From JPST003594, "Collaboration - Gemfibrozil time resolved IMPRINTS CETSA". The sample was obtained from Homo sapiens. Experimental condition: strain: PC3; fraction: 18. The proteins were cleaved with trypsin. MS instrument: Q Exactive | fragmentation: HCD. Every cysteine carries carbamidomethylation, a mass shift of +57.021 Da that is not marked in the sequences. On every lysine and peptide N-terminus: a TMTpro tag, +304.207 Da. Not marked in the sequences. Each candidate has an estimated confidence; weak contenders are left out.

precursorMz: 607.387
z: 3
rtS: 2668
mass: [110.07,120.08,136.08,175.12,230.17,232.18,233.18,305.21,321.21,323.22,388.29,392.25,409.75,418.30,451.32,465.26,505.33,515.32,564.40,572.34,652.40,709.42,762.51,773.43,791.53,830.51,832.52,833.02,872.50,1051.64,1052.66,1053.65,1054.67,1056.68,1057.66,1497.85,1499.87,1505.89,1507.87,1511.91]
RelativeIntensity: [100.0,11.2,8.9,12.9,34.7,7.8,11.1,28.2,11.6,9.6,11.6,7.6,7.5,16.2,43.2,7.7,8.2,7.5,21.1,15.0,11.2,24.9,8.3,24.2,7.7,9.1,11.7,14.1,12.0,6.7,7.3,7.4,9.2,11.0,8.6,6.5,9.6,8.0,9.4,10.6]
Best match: KYENILK (prob. 98%)
Modified residues: only the fixed ones
Monoisotopic mass: 1819.1389 Da
Bond coverage: 4 of 6
Protein match: Arfaptin-1 (ARFIP1, P53367)
Neutral mass: 1819.139 Da
Order taken from the database: K1-E3
Matched peaks:
  451.32 y1
  564.40 y2
  791.53 y4
  515.32 b3(2+)
  572.34 b4(2+)
  136.08 imm. Y
  305.21 cleaved tag